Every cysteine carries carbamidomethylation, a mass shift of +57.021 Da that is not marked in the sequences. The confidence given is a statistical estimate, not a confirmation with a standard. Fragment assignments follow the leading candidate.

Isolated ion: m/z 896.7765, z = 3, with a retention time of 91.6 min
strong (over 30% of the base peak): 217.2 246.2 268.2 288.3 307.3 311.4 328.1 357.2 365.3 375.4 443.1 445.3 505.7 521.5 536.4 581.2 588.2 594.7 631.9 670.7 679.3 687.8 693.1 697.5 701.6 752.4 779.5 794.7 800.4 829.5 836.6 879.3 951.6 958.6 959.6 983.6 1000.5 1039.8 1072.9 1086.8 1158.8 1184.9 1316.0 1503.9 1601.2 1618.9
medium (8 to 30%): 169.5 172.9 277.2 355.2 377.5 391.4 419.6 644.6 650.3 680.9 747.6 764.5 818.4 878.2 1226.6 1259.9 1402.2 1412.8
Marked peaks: 246.2 (y2 +VK); 701.6 (y6); 829.5 (y7 +Q); 1086.8 (y9 +QE); 697.5 (b6); 536.4 (b9^2 +M(ox)NL); 1158.8 (b10 +S); 644.6 (b11^2 +E); 687.8 (b12^2 +S); 1503.9 (b13 +E); 752.4 (b13^2); 355.2 (b3-NH3); 958.6 (y8 or b8)
Sequences that fit:
  TNREPVM(ox)NLSESEVQEQLDNLVK (confidence 99%)
Modifications: oxidation on M7 | Theoretical neutral mass: 2687.3072 Da | Error: +0.2 ppm | Intensity explained: 28% | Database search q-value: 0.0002

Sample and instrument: Digestion protease: trypsin. Peptides were fragmented with HCD. Fragment tolerance: 0.5 m/z.